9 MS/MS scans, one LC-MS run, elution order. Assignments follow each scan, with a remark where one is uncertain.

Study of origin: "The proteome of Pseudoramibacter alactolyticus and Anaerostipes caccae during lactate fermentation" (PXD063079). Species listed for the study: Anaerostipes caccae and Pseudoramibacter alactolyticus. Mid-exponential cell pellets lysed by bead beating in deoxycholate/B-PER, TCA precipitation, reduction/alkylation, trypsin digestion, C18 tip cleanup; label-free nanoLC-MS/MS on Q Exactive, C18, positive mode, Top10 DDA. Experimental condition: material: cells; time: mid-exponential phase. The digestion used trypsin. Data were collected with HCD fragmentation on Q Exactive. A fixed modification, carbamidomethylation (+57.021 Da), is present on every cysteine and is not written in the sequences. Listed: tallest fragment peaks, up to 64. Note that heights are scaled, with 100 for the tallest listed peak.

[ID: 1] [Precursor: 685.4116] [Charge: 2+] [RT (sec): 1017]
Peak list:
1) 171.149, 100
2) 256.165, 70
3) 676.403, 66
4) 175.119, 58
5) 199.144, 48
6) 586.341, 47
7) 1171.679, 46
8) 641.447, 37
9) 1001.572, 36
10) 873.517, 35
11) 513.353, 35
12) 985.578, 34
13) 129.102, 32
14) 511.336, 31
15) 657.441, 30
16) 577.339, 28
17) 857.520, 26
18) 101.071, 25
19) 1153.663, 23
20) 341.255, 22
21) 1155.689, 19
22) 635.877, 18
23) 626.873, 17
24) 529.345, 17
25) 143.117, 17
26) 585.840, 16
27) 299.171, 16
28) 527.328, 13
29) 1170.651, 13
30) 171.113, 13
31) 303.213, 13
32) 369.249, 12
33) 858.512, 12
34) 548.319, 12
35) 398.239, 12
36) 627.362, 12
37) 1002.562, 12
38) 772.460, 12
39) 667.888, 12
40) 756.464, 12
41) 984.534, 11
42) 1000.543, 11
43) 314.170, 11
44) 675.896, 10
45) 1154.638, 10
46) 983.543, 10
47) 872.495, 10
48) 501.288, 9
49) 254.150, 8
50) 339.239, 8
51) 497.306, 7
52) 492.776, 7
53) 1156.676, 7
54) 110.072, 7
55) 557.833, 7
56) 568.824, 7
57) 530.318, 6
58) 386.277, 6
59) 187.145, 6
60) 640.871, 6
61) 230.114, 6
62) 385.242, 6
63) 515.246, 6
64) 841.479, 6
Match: VVGLQTDKP[Oxidation]LKR
Confidence: more likely than not, 70%
Alternatives: none
Peak assignments: 101.071: Q immonium, 143.117: internal-GL-CO, 171.113: internal-GL, 171.149: a2, 175.119: y1, 199.144: b2, 230.114: internal-QT, 256.165: b3, 299.171: internal-GLQ, 303.213: y2, 341.255: a4, 369.249: b4, 398.239: internal-VGLQ, 492.776: y8-NH3^2, 497.306: b5, 501.288: y8^2, 511.336: y4-H2O, 529.345: y4, 557.833: y9^2, 577.339: y10-H2O^2, 586.341: y10^2, 626.873: y11-H2O^2, 627.362: y11-NH3^2, 635.877: y11^2, 657.441: y5, 676.403: prec-H2O^2, 772.460: y6, 841.479: b8, 873.517: y7, 1001.572: y8, 1153.663: y10-H2O, 1154.638: y10-NH3, 1171.679: y10

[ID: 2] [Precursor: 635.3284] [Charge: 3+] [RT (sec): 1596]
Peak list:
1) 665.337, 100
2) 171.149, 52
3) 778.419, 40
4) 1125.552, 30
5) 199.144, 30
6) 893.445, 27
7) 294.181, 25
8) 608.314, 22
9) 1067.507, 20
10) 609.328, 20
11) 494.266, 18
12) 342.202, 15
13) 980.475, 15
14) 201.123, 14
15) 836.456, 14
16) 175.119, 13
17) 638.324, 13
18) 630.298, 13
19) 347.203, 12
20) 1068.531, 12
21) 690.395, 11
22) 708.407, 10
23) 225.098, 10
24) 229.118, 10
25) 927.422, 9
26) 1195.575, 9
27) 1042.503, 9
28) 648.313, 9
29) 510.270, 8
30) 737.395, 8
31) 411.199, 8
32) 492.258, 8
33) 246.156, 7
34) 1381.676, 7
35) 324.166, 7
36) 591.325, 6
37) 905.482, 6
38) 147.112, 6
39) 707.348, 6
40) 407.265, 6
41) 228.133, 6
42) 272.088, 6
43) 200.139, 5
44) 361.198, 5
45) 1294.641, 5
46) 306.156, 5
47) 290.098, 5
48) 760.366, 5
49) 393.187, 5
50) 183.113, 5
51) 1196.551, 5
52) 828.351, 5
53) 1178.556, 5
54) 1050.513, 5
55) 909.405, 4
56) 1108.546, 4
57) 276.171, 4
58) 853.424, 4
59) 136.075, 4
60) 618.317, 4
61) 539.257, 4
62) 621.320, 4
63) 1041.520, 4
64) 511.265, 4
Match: VVVSHSVQSSDLGNFTAR selected as M+1
Confidence: almost certain, 99%
Alternatives: none
Peak assignments: 171.149: a2, 175.119: y1, 199.144: b2, 200.139: internal-VQ-CO, 201.123: internal-DL-CO, 225.098: internal-SH, 228.133: internal-VQ, 229.118: internal-DL, 246.156: y2, 272.088: internal-SSD-H2O, 290.098: internal-SSD, 324.166: y6-H2O^2, 347.203: y3, 411.199: internal-VSHS, 494.266: y4, 591.325: b6-H2O, 608.314: y5, 609.328: b6, 648.313: y6-NH3, 665.337: y6, 690.395: b7-H2O, 708.407: b7, 778.419: y7, 836.456: b8, 893.445: y8, 905.482: b9-H2O, 980.475: y9, 1067.507: y10, 1125.552: b11, 1178.556: y11-NH3, 1195.575: y11, 1294.641: y12, 1381.676: y13

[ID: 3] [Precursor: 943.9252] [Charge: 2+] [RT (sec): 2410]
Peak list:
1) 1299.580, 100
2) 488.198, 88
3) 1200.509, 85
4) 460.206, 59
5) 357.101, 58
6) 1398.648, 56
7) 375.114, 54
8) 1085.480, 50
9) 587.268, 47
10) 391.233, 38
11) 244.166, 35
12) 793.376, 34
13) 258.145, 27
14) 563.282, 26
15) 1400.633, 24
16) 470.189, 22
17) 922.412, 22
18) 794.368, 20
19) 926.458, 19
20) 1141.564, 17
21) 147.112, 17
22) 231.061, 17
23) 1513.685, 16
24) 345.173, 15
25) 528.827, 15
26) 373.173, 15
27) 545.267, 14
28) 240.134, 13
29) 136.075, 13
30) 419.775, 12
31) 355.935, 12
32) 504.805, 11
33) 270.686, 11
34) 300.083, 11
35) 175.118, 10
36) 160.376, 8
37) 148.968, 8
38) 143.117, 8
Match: DDSGLVVDYETEGDFPK selected as M+1
Confidence: almost certain, 99%
Alternatives: none
Peak assignments: 136.075: Y immonium, 147.112: y1, 231.061: b2, 240.134: internal-SGL-H2O, 244.166: y2, 258.145: internal-SGL, 300.083: b3-H2O, 357.101: b4-H2O, 373.173: internal-DSGL, 375.114: b4, 391.233: y3, 460.206: a5, 470.189: b5-H2O, 488.198: b5, 545.267: y5-H2O, 563.282: y5, 587.268: b6, 793.376: y7, 922.412: y8, 1085.480: y9, 1200.509: y10, 1299.580: y11, 1398.648: y12

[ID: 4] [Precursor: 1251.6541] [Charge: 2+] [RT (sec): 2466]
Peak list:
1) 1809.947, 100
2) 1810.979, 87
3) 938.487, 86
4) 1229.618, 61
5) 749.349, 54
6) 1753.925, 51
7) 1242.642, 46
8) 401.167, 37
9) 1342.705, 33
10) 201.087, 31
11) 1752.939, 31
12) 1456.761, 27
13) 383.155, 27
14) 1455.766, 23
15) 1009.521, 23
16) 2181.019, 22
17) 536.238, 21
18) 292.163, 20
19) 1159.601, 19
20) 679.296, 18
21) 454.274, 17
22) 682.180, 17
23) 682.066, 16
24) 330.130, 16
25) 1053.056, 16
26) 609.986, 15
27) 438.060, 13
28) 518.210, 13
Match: EAEAYKGPSLIIGYAPCINHGIK selected as M+1
Confidence: almost certain, 99%
Alternatives: none
Peak assignments: 201.087: b2, 292.163: internal-YK, 330.130: b3, 383.155: b4-H2O, 401.167: b4, 454.274: y4, 679.296: internal-PCINHG, 749.349: b7, 938.487: y8, 1009.521: y9, 1159.601: b11, 1229.618: y11, 1242.642: prec-NH3^2, 1342.705: y12, 1455.766: y13, 1456.761: y13+i, 1752.939: y16, 1809.947: y17

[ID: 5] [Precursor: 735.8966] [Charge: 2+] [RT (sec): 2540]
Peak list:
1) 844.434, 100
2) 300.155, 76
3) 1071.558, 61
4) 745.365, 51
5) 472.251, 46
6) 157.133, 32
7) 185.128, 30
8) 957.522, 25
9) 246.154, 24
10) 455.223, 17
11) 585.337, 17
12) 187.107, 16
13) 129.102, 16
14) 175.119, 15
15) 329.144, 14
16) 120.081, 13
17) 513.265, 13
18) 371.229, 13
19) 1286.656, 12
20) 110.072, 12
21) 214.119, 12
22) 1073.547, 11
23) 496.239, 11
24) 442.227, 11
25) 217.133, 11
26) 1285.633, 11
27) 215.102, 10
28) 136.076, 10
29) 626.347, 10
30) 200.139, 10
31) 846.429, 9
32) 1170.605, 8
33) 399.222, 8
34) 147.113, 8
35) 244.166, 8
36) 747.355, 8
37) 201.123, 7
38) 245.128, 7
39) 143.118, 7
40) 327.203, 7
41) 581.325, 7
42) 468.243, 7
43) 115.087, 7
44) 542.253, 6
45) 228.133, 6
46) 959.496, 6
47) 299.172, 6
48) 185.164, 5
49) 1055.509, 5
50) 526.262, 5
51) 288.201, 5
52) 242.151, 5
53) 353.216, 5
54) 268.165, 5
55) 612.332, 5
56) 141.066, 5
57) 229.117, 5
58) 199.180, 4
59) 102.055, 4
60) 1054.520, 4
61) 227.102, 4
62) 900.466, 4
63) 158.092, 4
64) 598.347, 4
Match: ALDVNIVCIPEAR selected as M+1
Confidence: almost certain, 99%
Alternatives: none
Peak assignments: 102.055: E immonium, 157.133: a2, 158.092: y1-NH3, 175.119: y1, 185.128: b2, 187.107: internal-DV-CO, 200.139: internal-NI-CO, 201.123: internal-LD-CO, 214.119: internal-VN, 215.102: internal-DV, 227.102: internal-PE, 228.133: internal-NI, 229.117: internal-LD, 246.154: y2, 300.155: b3, 327.203: internal-VNI, 329.144: internal-DVN, 371.229: a4, 399.222: b4, 442.227: internal-LDVN, 455.223: y4-NH3, 472.251: y4, 496.239: b5-NH3, 513.265: b5, 585.337: y5, 626.347: b6, 745.365: y6, 844.434: y7, 957.522: y8, 1054.520: y9-NH3, 1071.558: y9

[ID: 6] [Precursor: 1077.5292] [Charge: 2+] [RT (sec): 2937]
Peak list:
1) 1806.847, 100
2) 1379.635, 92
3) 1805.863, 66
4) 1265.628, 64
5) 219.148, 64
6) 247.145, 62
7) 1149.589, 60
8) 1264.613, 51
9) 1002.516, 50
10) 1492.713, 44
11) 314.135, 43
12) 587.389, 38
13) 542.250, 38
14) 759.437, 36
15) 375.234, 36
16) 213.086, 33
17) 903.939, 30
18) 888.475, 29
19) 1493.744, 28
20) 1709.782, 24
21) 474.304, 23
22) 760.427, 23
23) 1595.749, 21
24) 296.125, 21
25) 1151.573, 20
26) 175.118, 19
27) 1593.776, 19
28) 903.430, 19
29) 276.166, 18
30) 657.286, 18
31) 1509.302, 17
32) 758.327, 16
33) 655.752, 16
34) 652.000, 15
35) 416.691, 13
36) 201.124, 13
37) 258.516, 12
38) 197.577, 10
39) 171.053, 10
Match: FVTPDTLDDFNEGDIVVTR selected as M+1
Confidence: almost certain, 99%
Alternatives: none
Peak assignments: 175.118: y1, 201.124: internal-VT, 213.086: internal-PD, 219.148: a2, 247.145: b2, 276.166: y2, 296.125: internal-TPD-H2O, 314.135: internal-TPD, 375.234: y3, 474.304: y4, 587.389: y5, 759.437: y7, 888.475: y8, 903.430: y16^2, 903.939: y16^2+i, 1002.516: y9, 1149.589: y10, 1264.613: y11, 1379.635: y12, 1492.713: y13, 1593.776: y14, 1805.863: y16

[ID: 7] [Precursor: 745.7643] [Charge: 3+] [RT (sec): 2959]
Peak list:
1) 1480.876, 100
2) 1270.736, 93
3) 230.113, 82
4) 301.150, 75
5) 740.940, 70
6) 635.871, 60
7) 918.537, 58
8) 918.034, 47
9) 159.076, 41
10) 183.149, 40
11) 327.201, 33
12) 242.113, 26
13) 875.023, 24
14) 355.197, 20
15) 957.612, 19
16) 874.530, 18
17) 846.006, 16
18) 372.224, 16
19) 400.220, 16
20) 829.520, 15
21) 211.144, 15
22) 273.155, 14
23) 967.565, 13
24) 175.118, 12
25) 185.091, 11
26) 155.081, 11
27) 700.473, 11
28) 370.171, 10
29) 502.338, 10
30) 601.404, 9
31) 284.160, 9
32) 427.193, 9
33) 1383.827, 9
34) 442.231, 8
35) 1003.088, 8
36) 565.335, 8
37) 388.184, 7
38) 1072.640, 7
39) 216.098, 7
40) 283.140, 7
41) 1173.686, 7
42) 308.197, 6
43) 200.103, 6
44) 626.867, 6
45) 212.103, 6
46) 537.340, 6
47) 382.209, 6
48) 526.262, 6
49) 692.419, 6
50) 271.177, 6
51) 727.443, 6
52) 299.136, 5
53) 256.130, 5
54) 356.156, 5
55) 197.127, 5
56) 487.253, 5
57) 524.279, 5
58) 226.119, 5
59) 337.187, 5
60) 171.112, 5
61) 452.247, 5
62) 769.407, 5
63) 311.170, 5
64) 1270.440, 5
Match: TGAAVSGPIPLPTDKEVVTILR selected as M+1
Confidence: almost certain, 99%
Alternatives: none
Peak assignments: 155.081: internal-GP, 159.076: b2, 171.112: internal-AV, 175.118: y1, 183.149: internal-PI-CO, 200.103: internal-GAA, 211.144: internal-PI, 212.103: b3-H2O, 230.113: b3, 242.113: internal-SGP, 271.177: y2-NH3, 273.155: a4, 283.140: b4-H2O, 301.150: b4, 308.197: internal-PIP, 355.197: internal-SGPI, 372.224: a5, 382.209: b5-H2O, 400.220: b5, 442.231: internal-PTDK, 487.253: b6, 502.338: y4, 526.262: b7-H2O, 601.404: y5, 626.867: y11-H2O^2, 635.871: y11^2, 692.419: y12^2, 700.473: y6, 740.940: y13^2, 829.520: y7, 846.006: y15^2, 874.530: y16^2, 918.034: y17^2, 918.537: y17^2+i, 957.612: y8, 967.565: y18^2, 1003.088: y19^2, 1072.640: y9, 1173.686: y10, 1270.736: y11, 1383.827: y12, 1480.876: y13

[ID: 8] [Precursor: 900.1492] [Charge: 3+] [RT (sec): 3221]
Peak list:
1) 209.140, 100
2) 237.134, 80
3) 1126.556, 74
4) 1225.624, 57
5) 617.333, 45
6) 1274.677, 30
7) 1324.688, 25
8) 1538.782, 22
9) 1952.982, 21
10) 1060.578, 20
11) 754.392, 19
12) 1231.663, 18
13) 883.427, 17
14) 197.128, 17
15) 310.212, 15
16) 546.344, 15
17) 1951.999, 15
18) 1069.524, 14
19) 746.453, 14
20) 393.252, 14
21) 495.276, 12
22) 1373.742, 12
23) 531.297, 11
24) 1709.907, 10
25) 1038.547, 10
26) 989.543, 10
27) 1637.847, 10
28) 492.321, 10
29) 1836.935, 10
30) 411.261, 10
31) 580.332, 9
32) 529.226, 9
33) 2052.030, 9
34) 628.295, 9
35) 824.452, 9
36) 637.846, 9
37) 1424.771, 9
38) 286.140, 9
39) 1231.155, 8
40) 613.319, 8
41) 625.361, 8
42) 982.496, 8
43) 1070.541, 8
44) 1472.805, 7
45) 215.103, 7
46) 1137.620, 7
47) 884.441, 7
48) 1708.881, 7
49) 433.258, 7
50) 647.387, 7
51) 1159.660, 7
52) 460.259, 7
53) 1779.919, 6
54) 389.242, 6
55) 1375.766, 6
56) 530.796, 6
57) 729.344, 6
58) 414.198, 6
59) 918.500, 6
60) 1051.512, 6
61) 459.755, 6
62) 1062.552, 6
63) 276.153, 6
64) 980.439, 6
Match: HVPVITVN[Deamidated]GAAVDVVVGSVEHPMLEK selected as M+1
Confidence: highly likely, 90%
Alternatives: none
Peak assignments: 197.128: internal-VP, 209.140: a2, 215.103: internal-VN[Deamidated], 237.134: b2, 276.153: y2, 286.140: internal-AVD, 310.212: internal-PVI, 389.242: y3, 411.261: internal-PVIT, 433.258: b4, 459.755: b9^2, 460.259: b9^2+i, 495.276: b10^2, 530.796: b11^2, 531.297: b11^2+i, 546.344: b5, 580.332: b12^2, 613.319: y11^2, 617.333: y5, 637.846: b13^2, 647.387: b6, 746.453: b7, 754.392: y6, 883.427: y7, 918.500: b9, 982.496: y8, 989.543: b10, 1051.512: y9-H2O, 1060.578: b11, 1069.524: y9, 1126.556: y10, 1159.660: b12, 1225.624: y11, 1231.155: y24^2, 1231.663: y24^2+i, 1274.677: b13, 1324.688: y12, 1373.742: b14, 1472.805: b15, 1538.782: y14, 1637.847: y15, 1708.881: y16, 1779.919: y17, 1836.935: y18, 1951.999: y19

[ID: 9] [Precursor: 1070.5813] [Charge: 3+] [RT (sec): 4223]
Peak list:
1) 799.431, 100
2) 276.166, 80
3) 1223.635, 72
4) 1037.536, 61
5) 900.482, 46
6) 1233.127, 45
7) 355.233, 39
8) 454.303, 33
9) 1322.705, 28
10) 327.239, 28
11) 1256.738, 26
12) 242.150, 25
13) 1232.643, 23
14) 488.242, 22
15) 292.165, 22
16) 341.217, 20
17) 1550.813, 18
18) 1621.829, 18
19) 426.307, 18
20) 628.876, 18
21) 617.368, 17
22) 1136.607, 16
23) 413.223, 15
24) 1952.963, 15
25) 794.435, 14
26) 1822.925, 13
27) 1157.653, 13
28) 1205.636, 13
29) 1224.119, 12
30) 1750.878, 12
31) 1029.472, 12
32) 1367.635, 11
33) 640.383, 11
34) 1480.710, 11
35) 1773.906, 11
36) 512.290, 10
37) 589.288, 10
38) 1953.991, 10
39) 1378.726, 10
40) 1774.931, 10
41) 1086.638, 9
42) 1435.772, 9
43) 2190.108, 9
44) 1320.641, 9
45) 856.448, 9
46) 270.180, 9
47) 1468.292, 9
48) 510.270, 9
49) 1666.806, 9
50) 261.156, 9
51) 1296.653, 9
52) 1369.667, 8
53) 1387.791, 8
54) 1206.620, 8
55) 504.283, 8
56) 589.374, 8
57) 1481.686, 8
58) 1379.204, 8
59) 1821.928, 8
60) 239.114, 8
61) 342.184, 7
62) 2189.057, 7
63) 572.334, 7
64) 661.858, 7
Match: ALGLVYKPLMAVMAEADIVSVHTPLTPDTR selected as M+1
Confidence: almost certain, 99%
Alternatives: none
Peak assignments: 239.114: internal-HT, 242.150: b3, 270.180: internal-GLV, 276.166: y2, 292.165: internal-YK, 327.239: a4, 342.184: internal-PLM, 355.233: b4, 413.223: internal-PLMA, 426.307: a5, 454.303: b5, 488.242: y4, 510.270: y9-H2O^2, 512.290: internal-PLMAV, 589.288: y5, 617.368: b6, 628.876: b12^2, 661.858: y12^2, 794.435: b15^2, 799.431: y7, 900.482: y8, 1037.536: y9, 1086.638: b10, 1136.607: y10, 1157.653: b11, 1205.636: b23^2, 1206.620: y11-NH3, 1223.635: y11, 1224.119: y23-NH3^2, 1232.643: y23^2, 1256.738: b12, 1322.705: y12, 1387.791: b13, 1435.772: y13, 1550.813: y14, 1621.829: y15, 1750.878: y16, 1773.906: b17, 1821.928: y17, 1822.925: y17+i, 1952.963: y18